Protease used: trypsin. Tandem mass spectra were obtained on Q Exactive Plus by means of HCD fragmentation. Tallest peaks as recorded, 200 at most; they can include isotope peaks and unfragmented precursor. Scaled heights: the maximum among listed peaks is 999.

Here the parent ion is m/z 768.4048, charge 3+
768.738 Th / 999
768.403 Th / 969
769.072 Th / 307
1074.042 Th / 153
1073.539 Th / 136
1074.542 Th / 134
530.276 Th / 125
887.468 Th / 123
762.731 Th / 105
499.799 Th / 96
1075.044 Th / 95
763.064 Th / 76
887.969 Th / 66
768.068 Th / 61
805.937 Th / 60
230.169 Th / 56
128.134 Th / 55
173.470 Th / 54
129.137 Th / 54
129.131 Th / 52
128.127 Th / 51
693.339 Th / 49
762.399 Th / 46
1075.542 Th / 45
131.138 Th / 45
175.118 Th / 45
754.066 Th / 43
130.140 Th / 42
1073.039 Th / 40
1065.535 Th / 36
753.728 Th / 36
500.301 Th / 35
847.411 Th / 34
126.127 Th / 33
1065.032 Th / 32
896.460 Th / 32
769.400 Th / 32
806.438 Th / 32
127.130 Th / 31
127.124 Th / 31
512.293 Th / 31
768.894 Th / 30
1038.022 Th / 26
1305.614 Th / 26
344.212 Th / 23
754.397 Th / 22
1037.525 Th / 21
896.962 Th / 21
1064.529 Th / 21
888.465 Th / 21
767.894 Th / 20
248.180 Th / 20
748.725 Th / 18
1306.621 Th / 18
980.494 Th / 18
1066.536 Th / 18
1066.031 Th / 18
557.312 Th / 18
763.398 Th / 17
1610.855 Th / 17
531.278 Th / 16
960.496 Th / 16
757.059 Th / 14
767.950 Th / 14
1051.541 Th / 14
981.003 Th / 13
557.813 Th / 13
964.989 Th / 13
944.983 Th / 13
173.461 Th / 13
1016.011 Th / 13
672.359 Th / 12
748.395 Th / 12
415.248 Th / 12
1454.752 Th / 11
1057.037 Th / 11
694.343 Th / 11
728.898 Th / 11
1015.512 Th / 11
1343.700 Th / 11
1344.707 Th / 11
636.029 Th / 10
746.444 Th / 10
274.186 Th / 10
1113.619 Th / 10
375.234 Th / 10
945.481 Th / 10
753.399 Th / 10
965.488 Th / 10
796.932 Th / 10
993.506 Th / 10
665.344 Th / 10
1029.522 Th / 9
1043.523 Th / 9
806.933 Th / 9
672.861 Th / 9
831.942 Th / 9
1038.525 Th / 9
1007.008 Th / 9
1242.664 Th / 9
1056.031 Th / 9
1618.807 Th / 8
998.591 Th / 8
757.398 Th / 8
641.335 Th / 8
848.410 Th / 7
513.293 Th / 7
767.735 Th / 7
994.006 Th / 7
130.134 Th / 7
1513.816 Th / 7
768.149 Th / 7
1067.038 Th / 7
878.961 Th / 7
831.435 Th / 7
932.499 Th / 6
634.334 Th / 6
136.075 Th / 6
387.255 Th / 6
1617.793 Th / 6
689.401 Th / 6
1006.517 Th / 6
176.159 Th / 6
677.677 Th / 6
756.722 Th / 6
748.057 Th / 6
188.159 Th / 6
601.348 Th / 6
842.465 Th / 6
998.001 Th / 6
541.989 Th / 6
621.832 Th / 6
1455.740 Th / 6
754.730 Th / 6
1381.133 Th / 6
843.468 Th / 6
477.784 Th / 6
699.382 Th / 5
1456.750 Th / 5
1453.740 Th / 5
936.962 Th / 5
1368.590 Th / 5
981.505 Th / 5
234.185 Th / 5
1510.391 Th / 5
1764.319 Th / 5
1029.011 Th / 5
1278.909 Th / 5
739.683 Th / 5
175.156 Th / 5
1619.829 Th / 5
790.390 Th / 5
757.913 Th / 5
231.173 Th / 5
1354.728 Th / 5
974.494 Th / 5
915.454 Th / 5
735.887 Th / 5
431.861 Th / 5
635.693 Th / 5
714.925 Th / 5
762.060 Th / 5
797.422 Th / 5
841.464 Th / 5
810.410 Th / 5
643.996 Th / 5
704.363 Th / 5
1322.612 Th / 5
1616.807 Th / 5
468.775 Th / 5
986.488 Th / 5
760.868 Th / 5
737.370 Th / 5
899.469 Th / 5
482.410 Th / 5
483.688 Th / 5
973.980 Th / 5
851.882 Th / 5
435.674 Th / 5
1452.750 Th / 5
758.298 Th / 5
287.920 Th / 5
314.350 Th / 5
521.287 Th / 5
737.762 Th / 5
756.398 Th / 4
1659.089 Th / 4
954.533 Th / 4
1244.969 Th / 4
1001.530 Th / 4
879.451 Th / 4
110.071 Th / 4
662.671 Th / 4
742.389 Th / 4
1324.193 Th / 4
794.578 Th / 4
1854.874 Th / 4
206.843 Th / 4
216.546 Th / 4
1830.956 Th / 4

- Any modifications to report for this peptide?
  Yes, list a TMT 6/10/11-plex tag on the N-terminus and a TMT 6/10/11-plex tag on K11.

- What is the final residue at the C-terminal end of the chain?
  R, arginine.

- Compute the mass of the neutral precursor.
  Multiplying (m/z − 1.00728) by 3 gives a neutral mass of 2302.193 Da.

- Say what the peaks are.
  175.118 y1; 274.186 y2; 375.234 y3; 512.293 y4; 641.335 y5; 998.591 y6; 499.799 y6++; 1113.619 y7; 557.312 y7++; 1242.664 y8; 621.832 y8++; 1343.700 y9; 672.359 y9++; 728.898 y10++; 1513.816 y11; 1610.855 y12; 805.937 y12++; 887.468 y13++; 944.983 y14++; 980.494 y15++; 344.212 b1; 415.248 b2; 530.276 b3; 693.339 b4; 790.390 b5; 847.411 b6; 960.496 b7; 1305.614 b10; 831.942 b11++; 896.460 b12++; 964.989 b13++; 1015.512 b14++; 796.932 y12-H2O++; 797.422 y12-NH3++; 878.961 y13-NH3++; 1007.008 b14-NH3++; 387.255 a2; 665.344 a4; 932.499 a7; 762.399 prec-H2O+++; 762.731 prec-NH3+++; 768.403 prec+++; 110.071 Imm-H; 136.075 Imm-Y; 230.169 cleaved tag; 126.127 tag reporter; 127.124 tag reporter; 127.130 tag reporter; 128.127 tag reporter; 128.134 tag reporter; 129.131 tag reporter; 129.137 tag reporter; 130.134 tag reporter; 130.140 tag reporter; 131.138 tag reporter; 231.173 cleaved tag 13C; 500.301 y6++ 13C; 513.293 y4 13C; 531.278 b3 13C; 557.813 y7++ 13C; 672.861 y9++ 13C; 694.343 b4 13C; 763.064 prec-NH3+++ 13C; 763.398 prec-NH3+++ 13C2; 768.738 prec+++ 13C; 769.072 prec+++ 13C2; 769.400 prec+++ 13C3; 806.438 y12++ 13C; 806.933 y12++ 13C2; 848.410 b6 13C; 887.969 y13++ 13C; 888.465 y13++ 13C2; 896.962 b12++ 13C; 945.481 y14++ 13C; 965.488 b13++ 13C; 981.003 y15++ 13C; 981.505 y15++ 13C2; 1016.011 b14++ 13C; 1306.621 b10 13C; 1344.707 y9 13C

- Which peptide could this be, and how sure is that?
  - (tmt)-NADYPGITEDK(tmt)EHTVR (confidence 0.99)

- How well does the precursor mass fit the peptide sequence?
  The calculated m/z equals 768.4059; accordingly, the error equals -1.5 ppm.

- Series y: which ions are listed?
  y1, y2, y3, y4, y5, y6, y7, y8, y9, y10, y11, y12, y13, y14 and y15.

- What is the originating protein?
  Putative gamma-glutamylcyclotransferase (CTHT_0029280, G0S840, Chaetomium thermophilum), residues 64 to 79.

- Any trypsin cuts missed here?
  Missed cleavages: 1; C-terminal to K11.